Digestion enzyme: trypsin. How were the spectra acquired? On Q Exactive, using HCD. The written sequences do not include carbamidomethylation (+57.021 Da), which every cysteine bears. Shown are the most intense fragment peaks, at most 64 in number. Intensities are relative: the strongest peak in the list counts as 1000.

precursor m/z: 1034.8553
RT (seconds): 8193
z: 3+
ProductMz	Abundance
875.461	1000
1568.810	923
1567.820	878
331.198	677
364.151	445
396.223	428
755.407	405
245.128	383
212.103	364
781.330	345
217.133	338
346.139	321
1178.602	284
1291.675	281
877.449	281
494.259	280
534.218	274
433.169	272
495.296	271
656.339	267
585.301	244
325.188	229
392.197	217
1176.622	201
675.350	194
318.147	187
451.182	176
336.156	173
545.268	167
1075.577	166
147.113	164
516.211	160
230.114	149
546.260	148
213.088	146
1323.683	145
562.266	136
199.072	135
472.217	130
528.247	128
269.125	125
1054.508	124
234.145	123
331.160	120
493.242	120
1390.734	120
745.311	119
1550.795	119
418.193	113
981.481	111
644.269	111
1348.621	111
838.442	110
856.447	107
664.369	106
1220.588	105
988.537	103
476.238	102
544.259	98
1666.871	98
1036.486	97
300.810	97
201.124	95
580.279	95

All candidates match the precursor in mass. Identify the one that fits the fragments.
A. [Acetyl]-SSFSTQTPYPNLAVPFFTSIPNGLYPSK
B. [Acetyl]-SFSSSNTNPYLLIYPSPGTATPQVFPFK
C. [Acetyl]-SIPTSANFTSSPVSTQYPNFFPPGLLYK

A
Matched b and y ions per candidate: 15 for A, 5 for B and 1 for C.

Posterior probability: 99%
Peak annotations: 147.11 (y1+); 234.15 (y2+); 331.20 (y3+); 494.26 (y4+); 664.37 (y6+); 875.46 (y8+); 988.54 (y9+); 1075.58 (y10+); 1176.62 (y11+); 1323.68 (y12+); 1567.82 (y14+); 1666.87 (y15+); 364.15 (b3+); 451.18 (b4+); 781.33 (b7+); 1550.80 (y14-NH3+); 199.07 (b2-H2O+); 346.14 (b3-H2O+); 433.17 (b4-H2O+); 534.22 (b5-H2O+); 1348.62 (b12-NH3+); 336.16 (a3+); 201.12 (int(SI)); 212.10 (int(PN)); 217.13 (int(PF-CO)); 230.11 (int(TQ)); 245.13 (int(PF)); 269.13 (int(PNG)); 325.19 (int(PNL)); 331.16 (int(TQT)); 392.20 (int(PFF)); 396.22 (int(PNLA)); 418.19 (int(STQT)); 472.22 (int(PYPN)); 493.24 (int(PFFT)); 545.27 (int(PNGLY)); 580.28 (int(PFFTS)); 585.30 (int(PYPNL)); 656.34 (int(PYPNLA)); 1568.81 (y14+ 13C)